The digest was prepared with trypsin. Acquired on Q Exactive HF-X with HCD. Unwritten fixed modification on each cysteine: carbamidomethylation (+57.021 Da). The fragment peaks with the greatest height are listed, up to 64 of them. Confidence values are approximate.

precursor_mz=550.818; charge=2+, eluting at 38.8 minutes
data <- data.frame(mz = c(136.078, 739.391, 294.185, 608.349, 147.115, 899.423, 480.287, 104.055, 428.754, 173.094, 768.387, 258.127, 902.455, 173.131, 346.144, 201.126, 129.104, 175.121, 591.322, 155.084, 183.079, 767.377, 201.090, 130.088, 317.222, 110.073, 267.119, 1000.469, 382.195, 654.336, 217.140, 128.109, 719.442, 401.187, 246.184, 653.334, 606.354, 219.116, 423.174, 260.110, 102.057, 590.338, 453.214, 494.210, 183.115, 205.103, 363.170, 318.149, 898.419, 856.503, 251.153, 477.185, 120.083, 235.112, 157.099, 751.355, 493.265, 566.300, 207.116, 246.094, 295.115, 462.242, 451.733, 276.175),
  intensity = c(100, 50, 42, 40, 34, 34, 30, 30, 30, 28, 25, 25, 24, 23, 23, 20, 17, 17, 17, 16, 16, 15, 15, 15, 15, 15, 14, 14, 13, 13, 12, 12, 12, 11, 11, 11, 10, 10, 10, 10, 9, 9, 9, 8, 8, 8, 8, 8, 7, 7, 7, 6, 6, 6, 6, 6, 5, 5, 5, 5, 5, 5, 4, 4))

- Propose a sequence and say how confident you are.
  MIHLISATSK (0.99)

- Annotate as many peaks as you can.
  m/z 104.06: M immonium
m/z 110.07: H immonium
m/z 129.10: y1-H2O
m/z 130.09: y1-NH3
m/z 147.12: y1
m/z 217.14: a2
m/z 382.20: b3
m/z 428.75: y8^2
m/z 493.27: y5
m/z 606.35: y6
m/z 719.44: y7
m/z 856.50: y8
Probable second peptide in the scan: EAYMQYAVK [z=2] - b2 201.09, y2 246.18, y3 317.22, y4 480.29, y5 608.35, y6 739.39, y7 902.46